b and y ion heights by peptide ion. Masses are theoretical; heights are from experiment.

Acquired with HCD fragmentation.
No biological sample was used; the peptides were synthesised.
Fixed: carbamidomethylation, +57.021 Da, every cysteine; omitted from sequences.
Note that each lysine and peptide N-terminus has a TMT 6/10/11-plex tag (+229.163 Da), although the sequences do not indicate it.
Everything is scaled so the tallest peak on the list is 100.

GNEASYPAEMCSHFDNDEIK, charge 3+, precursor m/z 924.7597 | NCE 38
	mass=287.192;height=6.0 [b1+]
	mass=376.276;height=72.0 [y1+]
	mass=401.235;height=8.0 [b2+]
	mass=489.360;height=31.0 [y2+]
	mass=530.277;height=30.0 [b3+]
	mass=601.314;height=41.0 [b4+]
	mass=618.402;height=38.0 [y3+]
	mass=623.817;height=15.0 [y8++]
	mass=667.333;height=4.0 [y9++]
	mass=688.346;height=75.0 [b5+]
	mass=733.429;height=12.0 [y4+]
	mass=747.348;height=3.0 [y10++]
	mass=812.868;height=2.0 [y11++]
	mass=832.356;height=6.0 [b13++]
	mass=847.472;height=27.0 [y5+]
	mass=851.410;height=100.0 [b6+]
	mass=948.462;height=4.0 [b7+]
	mass=961.435;height=6.0 [y14++]
	mass=962.499;height=36.0 [y6+]
	mass=1019.500;height=15.0 [b8+]
	mass=1077.938;height=4.0 [b17++]
	mass=1109.568;height=31.0 [y7+]
	mass=1142.460;height=2.0 [b18++]
	mass=1148.542;height=25.0 [b9+]
	mass=1246.627;height=7.0 [y8+]
	mass=1279.583;height=7.0 [b10+]
	mass=1333.659;height=3.0 [y9+]
	mass=1439.613;height=4.0 [b11+]
	mass=1526.645;height=5.0 [b12+]

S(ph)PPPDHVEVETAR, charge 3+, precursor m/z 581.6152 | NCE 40
	mass=175.119;height=35.0 [y1+]
	mass=246.156;height=5.0 [y2+]
	mass=347.204;height=24.0 [y3+]
	mass=397.169;height=79.0 [b1+]
	mass=470.710;height=19.0 [b6++]
	mass=476.246;height=16.0 [y4+]
	mass=494.221;height=6.0 [b2+]
	mass=520.244;height=4.0 [b7++]
	mass=528.259;height=2.0 [y9++]
	mass=575.315;height=45.0 [y5+]
	mass=576.786;height=8.0 [y10++]
	mass=584.766;height=5.0 [b8++]
	mass=591.274;height=5.0 [b3+]
	mass=625.312;height=24.0 [y11++]
	mass=673.839;height=4.0 [y12++]
	mass=704.357;height=100.0 [y6+]
	mass=940.485;height=14.0 [y8+]
	mass=1055.512;height=7.0 [y9+]
	mass=1152.564;height=11.0 [y10+]
	mass=1249.617;height=5.0 [y11+]

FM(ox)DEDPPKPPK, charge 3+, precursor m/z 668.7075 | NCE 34
	mass=376.276;height=3.0 [y1+]
	mass=377.239;height=2.0 [b1+]
	mass=464.323;height=5.0 [y4++]
	mass=473.328;height=2.0 [y2+]
	mass=512.850;height=8.0 [y5++]
	mass=561.376;height=100.0 [y6++]
	mass=570.381;height=9.0 [y3+]
	mass=639.301;height=1.0 [b3+]
	mass=883.370;height=10.0 [b5+]